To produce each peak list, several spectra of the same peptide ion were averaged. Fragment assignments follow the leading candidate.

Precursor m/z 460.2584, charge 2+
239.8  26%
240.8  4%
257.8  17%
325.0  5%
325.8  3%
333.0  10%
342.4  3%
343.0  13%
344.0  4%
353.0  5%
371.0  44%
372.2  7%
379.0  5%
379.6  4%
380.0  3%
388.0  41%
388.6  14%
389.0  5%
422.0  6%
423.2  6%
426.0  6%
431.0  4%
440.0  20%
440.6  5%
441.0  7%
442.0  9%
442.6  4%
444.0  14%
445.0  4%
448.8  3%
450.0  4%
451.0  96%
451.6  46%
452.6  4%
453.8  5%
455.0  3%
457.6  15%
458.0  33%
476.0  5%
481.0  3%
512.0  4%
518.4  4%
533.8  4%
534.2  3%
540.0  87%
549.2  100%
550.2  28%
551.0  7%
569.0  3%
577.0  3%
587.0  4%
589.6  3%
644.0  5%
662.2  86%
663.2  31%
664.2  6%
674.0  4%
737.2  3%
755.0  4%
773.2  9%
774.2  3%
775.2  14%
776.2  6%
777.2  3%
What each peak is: b3-H2O 239.8, b3 257.8, y3 333.0, a4 343.0, b4-H2O 353.0, b4 371.0, y7++ 388.0, b5-H2O 440.0, y4-H2O 444.0, parent-H2O++ 451.0, b5 458.0, y5 549.2, y5 isotope 550.2, b6-H2O 569.0, y6 662.2, y6 isotope 663.2, b8 773.2, b8 isotope 774.2, y7 775.2, y7 isotope 776.2
Leading candidate: GSILSESVK - 99%
Modified residues: none
Monoisotopic mass: 918.5022 Da
Matched intensity: 64%
Cleavages seen: 6 of 8
Residues the ladder does not order: G1-S2, S7-V8

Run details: Sample organism: Danio rerio. The data were collected using CID fragmentation. Fragment tolerance: 0.5 m/z.